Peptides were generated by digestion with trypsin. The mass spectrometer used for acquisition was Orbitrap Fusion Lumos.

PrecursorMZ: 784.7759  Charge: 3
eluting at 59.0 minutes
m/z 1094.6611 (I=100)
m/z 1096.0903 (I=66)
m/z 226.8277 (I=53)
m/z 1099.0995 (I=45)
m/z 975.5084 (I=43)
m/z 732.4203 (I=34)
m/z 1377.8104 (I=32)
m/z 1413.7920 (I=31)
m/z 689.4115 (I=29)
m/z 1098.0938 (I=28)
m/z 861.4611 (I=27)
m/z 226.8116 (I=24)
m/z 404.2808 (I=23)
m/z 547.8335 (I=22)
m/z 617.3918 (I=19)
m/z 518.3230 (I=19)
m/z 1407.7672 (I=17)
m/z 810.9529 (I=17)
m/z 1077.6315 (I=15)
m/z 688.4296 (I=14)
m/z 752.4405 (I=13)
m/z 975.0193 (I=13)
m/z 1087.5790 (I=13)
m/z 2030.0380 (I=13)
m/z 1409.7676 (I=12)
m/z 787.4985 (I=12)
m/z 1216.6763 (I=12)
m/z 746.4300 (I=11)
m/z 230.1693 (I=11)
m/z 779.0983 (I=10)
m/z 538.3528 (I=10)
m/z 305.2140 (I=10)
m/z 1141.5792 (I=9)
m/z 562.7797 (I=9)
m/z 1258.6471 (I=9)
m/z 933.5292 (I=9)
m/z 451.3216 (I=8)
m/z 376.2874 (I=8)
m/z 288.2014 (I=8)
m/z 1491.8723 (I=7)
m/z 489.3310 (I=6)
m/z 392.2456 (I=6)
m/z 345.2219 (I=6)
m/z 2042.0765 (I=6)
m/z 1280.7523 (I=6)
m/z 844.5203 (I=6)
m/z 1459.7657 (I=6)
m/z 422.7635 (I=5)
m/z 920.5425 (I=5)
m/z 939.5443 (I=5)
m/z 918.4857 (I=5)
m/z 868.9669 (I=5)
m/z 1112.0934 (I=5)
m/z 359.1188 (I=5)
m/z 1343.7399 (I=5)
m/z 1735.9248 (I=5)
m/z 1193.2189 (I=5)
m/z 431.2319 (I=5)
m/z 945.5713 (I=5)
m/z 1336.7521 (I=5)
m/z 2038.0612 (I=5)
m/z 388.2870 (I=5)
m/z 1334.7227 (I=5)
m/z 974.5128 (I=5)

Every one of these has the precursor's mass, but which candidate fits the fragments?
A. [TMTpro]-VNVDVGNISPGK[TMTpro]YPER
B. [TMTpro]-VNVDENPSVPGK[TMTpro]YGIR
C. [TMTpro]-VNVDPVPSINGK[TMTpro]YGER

The peptide is [TMTpro]-VNVDENPSVPGK[TMTpro]YGIR (B). For the b and y ions, the match counts are 7 for A, 18 for B and 7 for C.

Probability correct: 99%
Ion assignments:
- 288.2014: y2
- 305.2140: cleaved tag
- 345.2219: y3
- 359.1188: internal DEN
- 376.2874: a1
- 404.2808: b1
- 518.3230: b2
- 547.8335: y7++
- 617.3918: b3
- 689.4115: y10++
- 732.4203: b4
- 746.4300: y11++
- 779.0983: precursor-NH3+++
- 810.9529: y12++
- 861.4611: b5
- 920.5425: internal PGK[TMTpro]YGI
- 975.0193: y15++
- 975.5084: b6
- 1077.6315: y7-NH3
- 1094.6611: y7
- 1141.5792: b8-H2O
- 1258.6471: b9
- 1280.7523: y9
- 1377.8104: y10
- 1735.9248: y13